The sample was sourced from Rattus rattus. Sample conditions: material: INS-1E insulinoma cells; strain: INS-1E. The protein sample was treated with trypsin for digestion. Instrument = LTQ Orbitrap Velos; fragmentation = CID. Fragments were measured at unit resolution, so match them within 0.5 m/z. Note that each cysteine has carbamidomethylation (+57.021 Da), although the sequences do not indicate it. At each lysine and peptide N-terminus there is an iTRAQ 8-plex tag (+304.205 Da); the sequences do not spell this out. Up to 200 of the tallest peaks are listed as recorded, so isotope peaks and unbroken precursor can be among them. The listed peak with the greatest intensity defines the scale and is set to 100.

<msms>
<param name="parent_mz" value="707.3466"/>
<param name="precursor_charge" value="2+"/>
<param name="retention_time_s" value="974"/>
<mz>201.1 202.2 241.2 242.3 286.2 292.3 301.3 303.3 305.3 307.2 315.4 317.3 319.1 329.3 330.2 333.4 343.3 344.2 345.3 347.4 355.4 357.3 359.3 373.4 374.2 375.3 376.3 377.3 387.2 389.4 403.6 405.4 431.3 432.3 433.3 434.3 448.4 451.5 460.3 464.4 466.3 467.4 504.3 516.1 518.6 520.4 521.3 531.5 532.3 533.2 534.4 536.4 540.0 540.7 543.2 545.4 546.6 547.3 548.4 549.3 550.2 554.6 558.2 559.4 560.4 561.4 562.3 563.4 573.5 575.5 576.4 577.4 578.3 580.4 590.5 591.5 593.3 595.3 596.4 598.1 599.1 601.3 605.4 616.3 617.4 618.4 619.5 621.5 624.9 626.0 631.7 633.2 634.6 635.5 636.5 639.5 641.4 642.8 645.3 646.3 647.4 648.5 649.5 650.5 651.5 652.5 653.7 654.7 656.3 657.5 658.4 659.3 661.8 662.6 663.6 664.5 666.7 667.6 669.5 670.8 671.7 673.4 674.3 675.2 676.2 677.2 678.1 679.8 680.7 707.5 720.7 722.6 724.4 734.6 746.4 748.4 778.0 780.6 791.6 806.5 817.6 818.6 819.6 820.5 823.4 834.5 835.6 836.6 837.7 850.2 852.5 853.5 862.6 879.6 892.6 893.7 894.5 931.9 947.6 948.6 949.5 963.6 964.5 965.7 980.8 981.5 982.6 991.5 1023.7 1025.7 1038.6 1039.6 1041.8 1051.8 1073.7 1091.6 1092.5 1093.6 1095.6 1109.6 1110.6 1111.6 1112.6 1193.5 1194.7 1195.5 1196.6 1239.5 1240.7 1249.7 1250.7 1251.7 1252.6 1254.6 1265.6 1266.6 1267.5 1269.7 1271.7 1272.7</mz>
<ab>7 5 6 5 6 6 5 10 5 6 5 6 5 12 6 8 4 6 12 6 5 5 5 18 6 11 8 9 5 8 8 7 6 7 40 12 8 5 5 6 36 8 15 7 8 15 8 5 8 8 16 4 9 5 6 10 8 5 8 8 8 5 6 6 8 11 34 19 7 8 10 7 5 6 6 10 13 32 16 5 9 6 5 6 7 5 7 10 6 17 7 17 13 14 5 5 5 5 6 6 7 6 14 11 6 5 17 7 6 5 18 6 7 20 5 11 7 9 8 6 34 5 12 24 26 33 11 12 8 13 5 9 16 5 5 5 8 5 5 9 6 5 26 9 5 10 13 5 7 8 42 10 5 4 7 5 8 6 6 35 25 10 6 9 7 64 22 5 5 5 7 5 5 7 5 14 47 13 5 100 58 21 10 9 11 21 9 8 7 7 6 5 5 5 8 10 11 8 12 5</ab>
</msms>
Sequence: QEQEEYQR 99%
Mods: only the fixed ones | Formula: C52[13C]7H92N17[15N]O22 | Bonds covered: 6 of 7 | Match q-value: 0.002 | Source protein: Unconventional myosin-Id (Myo1d, Q63357) | Protein positions: 418-425
Matched peaks:
| m/z | ion |
|---|---|
| 286.2 | y2-NH3 |
| 303.3 | y2 |
| 405.4 | a1 |
| 433.3 | b1 |
| 434.3 | b1 M+1 |
| 466.3 | y3 |
| 467.4 | y3 M+1 |
| 534.4 | a2 |
| 545.4 | b2-NH3 |
| 562.3 | b2 |
| 595.3 | y4 |
| 596.4 | y4 M+1 |
| 673.4 | b3-NH3 |
| 724.4 | y5 |
| 819.6 | b4 |
| 820.5 | b4 M+1 |
| 834.5 | y6-H2O |
| 852.5 | y6 |
| 853.5 | y6 M+1 |
| 948.6 | b5 |
| 949.5 | b5 M+1 |
| 981.5 | y7 |
| 982.6 | y7 M+1 |